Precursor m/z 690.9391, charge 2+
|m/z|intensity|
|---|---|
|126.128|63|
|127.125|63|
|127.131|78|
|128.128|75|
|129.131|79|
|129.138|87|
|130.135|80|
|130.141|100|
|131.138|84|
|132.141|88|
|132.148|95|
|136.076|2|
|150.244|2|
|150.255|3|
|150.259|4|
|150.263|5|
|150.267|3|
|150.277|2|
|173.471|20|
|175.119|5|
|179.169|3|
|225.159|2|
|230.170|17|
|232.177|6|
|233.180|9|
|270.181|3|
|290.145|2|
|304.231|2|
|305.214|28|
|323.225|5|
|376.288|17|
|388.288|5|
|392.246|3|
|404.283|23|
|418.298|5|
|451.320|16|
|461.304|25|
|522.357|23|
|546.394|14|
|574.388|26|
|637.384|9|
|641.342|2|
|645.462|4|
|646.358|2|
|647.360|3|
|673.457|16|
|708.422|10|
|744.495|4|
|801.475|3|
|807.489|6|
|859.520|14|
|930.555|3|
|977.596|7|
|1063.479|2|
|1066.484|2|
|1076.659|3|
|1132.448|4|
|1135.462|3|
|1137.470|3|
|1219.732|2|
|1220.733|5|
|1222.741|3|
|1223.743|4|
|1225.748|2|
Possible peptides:
* [+304.2054]-VGLVADAK[+304.2054] [confident]
Formula: C48[13C]14H109N15[15N]2O17 | Calculated monoisotopic mass: 1379.8598 Da | Share of listed intensity explained: 19% | Backbone bonds with an ion: 7 of 7 | Protein: Alanine/arginine aminopeptidase (AAP1, P37898) | Residues: 553-560 | Organism: Saccharomyces cerevisiae
Explained peaks: 451.320 is y1, 522.357 is y2, 637.384 is y3, 708.422 is y4, 807.489 is y5, 977.596 is y7, 404.283 is b1, 461.304 is b2, 574.388 is b3, 673.457 is b4, 744.495 is b5, 859.520 is b6, 930.555 is b7, 376.288 is a1, 546.394 is a3, 645.462 is a4, 305.214 is tag ion

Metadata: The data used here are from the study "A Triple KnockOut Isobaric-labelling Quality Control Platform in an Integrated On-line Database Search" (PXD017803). Species of origin: Saccharomyces cerevisiae. The study presents a quality control platform for isobaric-tag (TMTpro) quantification built on a Triple Knock-Out yeast digest standard, in which knockout channels reveal ratio compression from ion interference. Labelled standard digests are acquired with different acquisition methods to compare interference and instrument performance. Proteins were digested with trypsin. Precursors were fragmented using HCD.